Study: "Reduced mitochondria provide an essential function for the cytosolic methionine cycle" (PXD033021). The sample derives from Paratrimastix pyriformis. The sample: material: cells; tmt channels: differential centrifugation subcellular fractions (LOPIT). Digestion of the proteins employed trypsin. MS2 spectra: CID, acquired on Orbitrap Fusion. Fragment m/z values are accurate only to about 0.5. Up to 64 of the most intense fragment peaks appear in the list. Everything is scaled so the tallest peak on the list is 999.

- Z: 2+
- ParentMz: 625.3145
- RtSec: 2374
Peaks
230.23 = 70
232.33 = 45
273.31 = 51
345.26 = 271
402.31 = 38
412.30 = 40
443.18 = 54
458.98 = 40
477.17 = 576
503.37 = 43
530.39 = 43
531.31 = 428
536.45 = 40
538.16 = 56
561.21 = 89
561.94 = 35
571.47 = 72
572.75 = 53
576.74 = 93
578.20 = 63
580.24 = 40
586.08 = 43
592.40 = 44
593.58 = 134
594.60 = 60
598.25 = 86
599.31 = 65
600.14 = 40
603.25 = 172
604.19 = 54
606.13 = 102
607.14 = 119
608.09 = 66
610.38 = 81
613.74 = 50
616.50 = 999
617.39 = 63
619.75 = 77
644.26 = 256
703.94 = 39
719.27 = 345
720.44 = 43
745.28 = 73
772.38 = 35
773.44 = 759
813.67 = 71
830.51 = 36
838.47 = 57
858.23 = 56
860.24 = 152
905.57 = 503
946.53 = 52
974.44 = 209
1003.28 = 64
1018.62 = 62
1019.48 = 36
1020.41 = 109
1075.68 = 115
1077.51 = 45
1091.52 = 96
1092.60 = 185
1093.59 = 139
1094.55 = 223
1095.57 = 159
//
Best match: [TMT6plex]-DGQ[Deamidated]IESNTR, firm
Elemental formula: C47[13C]4H85N14[15N]O21 | Mass error: -0.4 ppm | Matched intensity: 58% | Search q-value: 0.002 | From protein: Phosphoglycerate kinase (PGK, A0SNX2) | Protein's organism: Paratrimastix pyriformis | Observed mass: 1248.614 Da
Identified fragments: b1 = 345.26, b2 = 402.31, y4 = 477.17, a3 = 503.37, b3 = 531.31, y5 = 606.13, p-H2O²⁺ = 616.50, b4 = 644.26, y6 = 719.27, y6+i = 720.44, b5 = 773.44, y7-H2O = 830.51, b6 = 860.24, y8 = 905.57, b7 = 974.44, b8 = 1075.68